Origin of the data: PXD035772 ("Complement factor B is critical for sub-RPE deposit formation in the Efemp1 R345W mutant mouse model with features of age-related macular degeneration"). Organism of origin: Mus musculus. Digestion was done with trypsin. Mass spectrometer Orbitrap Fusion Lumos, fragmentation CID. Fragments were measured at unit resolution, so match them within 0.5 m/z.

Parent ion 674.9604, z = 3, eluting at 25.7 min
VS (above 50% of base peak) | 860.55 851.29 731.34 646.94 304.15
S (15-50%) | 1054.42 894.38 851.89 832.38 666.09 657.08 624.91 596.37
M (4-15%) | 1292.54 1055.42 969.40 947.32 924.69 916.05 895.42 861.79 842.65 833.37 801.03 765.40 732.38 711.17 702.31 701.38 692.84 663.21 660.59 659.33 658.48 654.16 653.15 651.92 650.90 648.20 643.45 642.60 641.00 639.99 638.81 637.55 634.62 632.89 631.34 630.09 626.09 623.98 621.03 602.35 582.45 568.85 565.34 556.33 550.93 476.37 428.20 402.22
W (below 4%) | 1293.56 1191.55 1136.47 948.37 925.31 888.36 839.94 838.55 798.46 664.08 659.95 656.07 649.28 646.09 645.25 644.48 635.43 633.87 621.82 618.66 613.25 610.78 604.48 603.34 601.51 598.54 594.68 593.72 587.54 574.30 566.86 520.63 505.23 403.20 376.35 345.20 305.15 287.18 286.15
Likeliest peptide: [TMT6plex]-DAGEYEC[Carbamidomethyl]HTPNTDER, firm, 99%
Molecular formula: C79[13C]4H124N23[15N]O33S | Backbone bonds with an ion: 8 of 14 | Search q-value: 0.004 | Protein match: Immunoglobulin superfamily member 3 (Igsf3, Q6ZQA6) | Taxon: Mus musculus
Peak labels: 304.15 is y2, 731.34 is y6, 832.38 is y7, 969.40 is y8, 565.34 is y9++, 839.94 is y14++, 345.20 is b1, 602.35 is b4, 765.40 is b5, 894.38 is b6, 1054.42 is b7, 1191.55 is b8, 596.37 is b8++, 1292.54 is b9, 646.94 is b9++, 860.55 is b13++, 286.15 is y2-H2O, 402.22 is y3-NH3, 556.33 is y9-H2O++, 851.29 is b13-H2O++, 403.20 is y3-NH3 isotope, 603.34 is b4 isotope, 732.38 is y6 isotope, 833.37 is y7 isotope, 895.42 is b6 isotope, 1055.42 is b7 isotope, 1293.56 is b9 isotope